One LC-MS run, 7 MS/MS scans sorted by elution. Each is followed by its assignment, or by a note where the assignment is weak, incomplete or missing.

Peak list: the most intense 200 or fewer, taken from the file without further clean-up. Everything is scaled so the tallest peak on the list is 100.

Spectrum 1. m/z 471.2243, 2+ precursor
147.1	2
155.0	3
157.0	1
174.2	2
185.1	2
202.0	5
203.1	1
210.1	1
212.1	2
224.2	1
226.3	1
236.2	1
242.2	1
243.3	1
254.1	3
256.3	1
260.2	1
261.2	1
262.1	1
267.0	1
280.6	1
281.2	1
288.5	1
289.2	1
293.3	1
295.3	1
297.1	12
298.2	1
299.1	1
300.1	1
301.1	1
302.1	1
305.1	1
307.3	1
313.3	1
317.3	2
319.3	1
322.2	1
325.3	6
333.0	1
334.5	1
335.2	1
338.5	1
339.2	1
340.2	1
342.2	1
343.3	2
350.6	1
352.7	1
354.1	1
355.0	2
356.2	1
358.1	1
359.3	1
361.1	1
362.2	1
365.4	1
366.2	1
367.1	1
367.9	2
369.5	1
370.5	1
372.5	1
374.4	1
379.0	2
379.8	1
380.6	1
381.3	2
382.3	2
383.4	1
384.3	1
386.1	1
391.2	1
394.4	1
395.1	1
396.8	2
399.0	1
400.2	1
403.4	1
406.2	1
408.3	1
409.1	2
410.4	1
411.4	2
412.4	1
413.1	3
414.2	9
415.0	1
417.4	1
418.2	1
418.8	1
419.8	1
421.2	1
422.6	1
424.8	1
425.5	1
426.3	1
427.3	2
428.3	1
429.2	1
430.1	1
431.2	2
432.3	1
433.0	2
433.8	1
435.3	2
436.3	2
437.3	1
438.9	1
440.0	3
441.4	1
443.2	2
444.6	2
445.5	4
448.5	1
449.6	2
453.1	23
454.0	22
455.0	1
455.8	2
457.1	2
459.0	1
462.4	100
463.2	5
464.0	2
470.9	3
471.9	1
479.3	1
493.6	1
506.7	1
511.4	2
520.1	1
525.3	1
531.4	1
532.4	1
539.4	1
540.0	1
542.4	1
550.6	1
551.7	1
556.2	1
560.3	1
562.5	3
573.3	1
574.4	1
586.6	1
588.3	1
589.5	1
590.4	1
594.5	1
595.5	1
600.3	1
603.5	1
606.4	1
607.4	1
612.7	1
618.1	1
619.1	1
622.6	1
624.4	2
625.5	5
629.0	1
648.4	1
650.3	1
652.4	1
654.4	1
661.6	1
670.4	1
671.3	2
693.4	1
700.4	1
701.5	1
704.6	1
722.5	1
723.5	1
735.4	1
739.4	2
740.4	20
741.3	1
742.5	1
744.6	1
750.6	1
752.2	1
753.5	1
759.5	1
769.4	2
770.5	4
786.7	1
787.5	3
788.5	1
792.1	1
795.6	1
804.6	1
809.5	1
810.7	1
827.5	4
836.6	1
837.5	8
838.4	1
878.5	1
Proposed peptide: unknown

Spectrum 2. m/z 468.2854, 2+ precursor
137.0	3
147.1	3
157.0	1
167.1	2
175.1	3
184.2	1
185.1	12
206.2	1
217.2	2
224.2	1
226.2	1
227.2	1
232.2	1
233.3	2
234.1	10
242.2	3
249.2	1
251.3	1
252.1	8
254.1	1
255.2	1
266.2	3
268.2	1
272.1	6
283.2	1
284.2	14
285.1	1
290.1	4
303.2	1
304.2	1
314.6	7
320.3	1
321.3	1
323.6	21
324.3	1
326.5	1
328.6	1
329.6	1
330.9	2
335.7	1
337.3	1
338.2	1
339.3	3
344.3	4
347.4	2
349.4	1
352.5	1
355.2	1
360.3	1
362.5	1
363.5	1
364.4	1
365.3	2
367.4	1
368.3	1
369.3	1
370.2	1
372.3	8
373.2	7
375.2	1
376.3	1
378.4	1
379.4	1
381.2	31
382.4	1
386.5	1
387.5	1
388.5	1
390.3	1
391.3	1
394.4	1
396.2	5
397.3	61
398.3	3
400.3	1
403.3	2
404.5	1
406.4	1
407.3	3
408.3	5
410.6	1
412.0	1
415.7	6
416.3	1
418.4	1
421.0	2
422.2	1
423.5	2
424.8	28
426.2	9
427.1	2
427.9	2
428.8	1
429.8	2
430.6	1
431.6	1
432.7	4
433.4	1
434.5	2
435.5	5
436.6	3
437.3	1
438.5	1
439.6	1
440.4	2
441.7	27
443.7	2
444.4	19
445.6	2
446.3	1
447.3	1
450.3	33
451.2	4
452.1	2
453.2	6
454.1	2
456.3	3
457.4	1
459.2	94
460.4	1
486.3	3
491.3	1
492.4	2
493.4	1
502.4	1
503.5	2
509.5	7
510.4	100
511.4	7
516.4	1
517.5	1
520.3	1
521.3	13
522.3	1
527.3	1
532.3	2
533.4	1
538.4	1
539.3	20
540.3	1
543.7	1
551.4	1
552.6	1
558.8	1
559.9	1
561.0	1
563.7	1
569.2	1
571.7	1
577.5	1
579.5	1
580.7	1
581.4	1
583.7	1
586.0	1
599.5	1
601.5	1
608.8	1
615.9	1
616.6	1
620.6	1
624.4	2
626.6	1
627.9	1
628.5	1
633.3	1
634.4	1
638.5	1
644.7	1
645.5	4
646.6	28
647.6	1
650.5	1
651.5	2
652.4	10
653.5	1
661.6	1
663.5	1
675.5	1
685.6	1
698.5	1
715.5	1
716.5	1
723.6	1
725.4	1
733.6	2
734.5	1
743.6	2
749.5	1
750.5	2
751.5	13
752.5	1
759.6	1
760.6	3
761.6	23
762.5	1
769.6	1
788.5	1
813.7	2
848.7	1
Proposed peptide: unassigned

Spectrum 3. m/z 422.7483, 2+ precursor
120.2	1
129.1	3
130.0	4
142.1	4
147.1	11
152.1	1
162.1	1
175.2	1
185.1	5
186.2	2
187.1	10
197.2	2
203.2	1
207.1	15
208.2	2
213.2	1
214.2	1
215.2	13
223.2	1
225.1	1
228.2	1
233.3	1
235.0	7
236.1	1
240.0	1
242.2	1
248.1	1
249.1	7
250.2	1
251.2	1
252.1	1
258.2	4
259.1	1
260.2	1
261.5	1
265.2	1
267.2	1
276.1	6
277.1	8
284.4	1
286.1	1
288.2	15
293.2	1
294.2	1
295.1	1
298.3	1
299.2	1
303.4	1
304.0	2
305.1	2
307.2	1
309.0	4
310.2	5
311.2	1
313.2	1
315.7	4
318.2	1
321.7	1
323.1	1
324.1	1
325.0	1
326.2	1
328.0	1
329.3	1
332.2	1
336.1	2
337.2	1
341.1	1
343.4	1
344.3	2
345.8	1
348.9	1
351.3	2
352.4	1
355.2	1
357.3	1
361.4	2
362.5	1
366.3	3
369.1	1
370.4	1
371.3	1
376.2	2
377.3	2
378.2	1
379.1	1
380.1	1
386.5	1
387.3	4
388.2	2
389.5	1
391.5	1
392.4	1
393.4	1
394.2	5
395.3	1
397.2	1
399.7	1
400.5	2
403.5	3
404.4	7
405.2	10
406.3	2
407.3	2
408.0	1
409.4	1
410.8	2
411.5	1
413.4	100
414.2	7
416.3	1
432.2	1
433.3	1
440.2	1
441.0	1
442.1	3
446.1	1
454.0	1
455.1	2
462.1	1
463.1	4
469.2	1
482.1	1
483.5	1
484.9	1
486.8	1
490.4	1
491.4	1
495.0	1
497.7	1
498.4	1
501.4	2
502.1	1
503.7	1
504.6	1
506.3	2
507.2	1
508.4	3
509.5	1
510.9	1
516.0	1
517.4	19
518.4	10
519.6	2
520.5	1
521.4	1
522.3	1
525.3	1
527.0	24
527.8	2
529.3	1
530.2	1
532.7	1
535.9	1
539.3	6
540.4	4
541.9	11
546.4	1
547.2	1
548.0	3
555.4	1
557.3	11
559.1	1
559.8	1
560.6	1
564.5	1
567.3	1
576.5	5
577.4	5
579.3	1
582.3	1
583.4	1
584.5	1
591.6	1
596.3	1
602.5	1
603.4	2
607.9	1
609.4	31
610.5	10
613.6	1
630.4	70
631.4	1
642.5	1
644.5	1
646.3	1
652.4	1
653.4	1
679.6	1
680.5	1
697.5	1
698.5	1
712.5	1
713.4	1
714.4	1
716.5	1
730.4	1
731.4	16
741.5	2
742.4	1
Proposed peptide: ITLNDLR
P(correct): 95%
Runners-up: none in contention
Mods: none
Monoisotopic mass: 843.4814 Da
Intensity explained: 43%
Fragment assignments:
mz,ion
187.1,a2
215.2,b2
288.2,y2
310.2,b3-H2O
315.7,y5++
366.3,y6++
413.4,parent-H2O++
517.4,y4
539.3,b5-H2O
557.3,b5
630.4,y5
631.4,y5 isotope
731.4,y6

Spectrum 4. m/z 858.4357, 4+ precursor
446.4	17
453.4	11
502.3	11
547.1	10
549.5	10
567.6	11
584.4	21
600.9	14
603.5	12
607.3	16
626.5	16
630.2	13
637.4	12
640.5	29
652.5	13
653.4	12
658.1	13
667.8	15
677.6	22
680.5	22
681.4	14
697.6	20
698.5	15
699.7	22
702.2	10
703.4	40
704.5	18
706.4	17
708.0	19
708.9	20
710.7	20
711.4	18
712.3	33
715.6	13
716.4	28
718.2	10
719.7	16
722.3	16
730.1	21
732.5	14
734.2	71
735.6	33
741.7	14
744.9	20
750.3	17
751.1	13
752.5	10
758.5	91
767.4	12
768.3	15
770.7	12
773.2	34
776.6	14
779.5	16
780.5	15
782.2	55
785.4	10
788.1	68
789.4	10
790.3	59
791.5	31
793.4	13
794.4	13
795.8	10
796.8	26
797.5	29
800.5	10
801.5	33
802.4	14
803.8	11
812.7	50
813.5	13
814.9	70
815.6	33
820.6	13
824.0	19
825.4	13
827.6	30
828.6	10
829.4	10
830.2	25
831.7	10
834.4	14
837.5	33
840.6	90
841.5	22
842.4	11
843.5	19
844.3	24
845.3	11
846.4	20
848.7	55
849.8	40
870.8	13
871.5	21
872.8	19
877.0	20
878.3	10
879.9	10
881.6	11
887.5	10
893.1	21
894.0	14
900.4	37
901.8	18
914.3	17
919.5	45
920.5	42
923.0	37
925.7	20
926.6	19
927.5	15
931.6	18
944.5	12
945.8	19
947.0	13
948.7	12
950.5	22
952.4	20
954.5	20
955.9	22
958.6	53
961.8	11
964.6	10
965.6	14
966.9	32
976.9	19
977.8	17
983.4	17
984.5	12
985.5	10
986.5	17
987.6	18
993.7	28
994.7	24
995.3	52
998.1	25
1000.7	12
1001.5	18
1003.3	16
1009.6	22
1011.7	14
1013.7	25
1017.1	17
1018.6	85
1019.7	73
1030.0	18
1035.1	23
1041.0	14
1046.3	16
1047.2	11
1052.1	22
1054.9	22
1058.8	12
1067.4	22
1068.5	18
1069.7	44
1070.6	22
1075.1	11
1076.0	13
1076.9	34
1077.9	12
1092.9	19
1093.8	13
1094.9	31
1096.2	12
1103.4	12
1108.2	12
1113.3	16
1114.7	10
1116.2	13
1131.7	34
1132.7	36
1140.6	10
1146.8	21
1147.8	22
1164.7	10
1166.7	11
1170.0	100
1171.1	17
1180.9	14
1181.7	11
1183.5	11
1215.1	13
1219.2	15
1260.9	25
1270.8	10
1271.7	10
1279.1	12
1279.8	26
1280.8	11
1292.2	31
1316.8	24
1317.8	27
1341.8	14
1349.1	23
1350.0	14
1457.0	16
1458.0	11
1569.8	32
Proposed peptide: unidentified

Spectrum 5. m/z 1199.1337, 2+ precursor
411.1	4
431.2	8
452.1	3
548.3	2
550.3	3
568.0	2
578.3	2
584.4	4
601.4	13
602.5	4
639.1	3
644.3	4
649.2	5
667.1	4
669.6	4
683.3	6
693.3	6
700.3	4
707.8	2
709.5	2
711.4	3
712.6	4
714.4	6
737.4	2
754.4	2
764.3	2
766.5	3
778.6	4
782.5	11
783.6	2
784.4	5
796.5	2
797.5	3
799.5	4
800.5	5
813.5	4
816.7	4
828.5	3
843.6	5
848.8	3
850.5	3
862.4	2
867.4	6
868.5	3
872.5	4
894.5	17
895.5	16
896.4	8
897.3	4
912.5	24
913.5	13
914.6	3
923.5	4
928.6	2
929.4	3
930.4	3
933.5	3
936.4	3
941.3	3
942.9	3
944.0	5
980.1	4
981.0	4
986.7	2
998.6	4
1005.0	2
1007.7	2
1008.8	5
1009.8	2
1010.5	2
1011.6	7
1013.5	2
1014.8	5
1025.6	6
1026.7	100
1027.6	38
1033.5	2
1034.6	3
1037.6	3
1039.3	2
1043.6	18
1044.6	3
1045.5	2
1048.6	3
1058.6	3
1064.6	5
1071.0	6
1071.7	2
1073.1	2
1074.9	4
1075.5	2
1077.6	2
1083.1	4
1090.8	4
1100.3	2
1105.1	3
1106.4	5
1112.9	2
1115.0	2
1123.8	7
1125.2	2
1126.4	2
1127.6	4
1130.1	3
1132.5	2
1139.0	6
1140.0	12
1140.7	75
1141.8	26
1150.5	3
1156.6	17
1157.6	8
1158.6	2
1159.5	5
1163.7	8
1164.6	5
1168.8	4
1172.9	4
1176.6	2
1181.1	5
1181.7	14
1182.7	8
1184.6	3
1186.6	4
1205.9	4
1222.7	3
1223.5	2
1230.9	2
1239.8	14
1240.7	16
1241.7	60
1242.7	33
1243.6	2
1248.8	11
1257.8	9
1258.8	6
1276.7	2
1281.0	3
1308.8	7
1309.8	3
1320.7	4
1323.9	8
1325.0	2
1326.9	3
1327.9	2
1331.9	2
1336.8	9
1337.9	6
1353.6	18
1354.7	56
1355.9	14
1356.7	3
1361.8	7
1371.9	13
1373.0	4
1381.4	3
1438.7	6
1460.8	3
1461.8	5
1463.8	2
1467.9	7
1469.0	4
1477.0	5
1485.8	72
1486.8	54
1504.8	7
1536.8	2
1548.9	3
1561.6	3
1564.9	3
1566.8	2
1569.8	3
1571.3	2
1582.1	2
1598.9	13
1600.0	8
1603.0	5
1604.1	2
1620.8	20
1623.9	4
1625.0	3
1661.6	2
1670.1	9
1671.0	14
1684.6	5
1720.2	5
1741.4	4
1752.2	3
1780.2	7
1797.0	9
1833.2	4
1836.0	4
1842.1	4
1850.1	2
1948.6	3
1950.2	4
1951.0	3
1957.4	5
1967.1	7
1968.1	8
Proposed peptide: no confident match

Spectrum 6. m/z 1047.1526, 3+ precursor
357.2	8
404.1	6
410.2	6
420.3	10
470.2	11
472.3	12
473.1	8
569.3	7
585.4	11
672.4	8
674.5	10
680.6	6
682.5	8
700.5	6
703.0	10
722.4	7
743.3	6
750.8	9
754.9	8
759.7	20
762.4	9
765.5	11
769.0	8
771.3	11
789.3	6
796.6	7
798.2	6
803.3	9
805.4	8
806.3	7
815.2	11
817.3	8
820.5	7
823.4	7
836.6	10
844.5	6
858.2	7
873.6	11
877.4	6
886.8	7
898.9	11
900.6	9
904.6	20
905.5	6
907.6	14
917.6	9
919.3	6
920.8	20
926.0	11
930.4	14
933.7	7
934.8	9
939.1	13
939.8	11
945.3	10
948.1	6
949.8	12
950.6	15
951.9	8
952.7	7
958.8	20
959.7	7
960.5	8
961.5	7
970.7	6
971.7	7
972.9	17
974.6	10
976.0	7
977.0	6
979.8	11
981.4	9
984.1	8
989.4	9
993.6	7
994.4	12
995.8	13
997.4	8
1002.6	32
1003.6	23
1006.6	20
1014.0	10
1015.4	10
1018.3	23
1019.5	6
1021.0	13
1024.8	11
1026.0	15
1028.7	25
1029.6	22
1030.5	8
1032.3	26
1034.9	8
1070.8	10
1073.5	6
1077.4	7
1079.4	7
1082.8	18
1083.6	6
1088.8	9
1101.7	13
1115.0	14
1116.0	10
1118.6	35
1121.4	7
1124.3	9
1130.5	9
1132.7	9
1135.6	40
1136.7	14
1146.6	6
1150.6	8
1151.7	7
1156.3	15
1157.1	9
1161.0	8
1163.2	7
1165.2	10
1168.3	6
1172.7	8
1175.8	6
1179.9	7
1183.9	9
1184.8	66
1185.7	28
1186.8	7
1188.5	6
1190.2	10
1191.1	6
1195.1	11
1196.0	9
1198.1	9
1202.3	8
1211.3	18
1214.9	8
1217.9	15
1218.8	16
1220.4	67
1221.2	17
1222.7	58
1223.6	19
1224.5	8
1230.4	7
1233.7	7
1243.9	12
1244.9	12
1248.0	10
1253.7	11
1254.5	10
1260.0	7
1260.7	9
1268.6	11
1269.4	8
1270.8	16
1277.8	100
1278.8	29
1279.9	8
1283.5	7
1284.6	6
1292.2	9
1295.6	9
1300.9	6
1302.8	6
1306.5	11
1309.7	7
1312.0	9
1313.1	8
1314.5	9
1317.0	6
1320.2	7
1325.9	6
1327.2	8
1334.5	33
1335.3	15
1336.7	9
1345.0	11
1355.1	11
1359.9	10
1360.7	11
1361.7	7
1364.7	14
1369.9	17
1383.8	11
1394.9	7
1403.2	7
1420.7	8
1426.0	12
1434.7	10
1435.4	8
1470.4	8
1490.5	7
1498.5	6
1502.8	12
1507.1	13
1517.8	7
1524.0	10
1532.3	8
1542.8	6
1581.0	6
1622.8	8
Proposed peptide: no reliable match

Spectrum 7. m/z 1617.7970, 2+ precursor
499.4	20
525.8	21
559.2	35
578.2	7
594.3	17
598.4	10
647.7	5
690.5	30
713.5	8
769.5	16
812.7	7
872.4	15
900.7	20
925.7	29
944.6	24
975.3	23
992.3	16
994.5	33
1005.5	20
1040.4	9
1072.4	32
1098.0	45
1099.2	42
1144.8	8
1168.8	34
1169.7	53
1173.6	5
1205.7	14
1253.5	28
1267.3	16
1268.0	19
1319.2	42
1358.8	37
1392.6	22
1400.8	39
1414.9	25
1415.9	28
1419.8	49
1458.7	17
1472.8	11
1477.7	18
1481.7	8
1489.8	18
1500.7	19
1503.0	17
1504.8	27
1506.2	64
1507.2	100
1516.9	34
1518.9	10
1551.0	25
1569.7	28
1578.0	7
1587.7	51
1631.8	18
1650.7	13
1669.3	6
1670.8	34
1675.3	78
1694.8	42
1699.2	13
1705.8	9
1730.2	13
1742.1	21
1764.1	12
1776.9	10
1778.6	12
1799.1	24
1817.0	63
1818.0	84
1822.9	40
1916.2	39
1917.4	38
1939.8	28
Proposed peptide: not identified

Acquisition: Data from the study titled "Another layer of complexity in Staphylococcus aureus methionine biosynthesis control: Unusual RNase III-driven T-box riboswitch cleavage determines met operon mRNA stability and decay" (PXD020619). The material is from Staphylococcus aureus subsp. aureus str. Newman. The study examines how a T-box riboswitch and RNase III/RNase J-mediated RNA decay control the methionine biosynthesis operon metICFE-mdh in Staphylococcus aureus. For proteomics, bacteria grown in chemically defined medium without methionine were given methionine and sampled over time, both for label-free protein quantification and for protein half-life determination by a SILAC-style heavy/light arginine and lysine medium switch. Digestion: trypsin. The fragmentation method was CID. The fragment scans are low resolution (about ±0.5 m/z).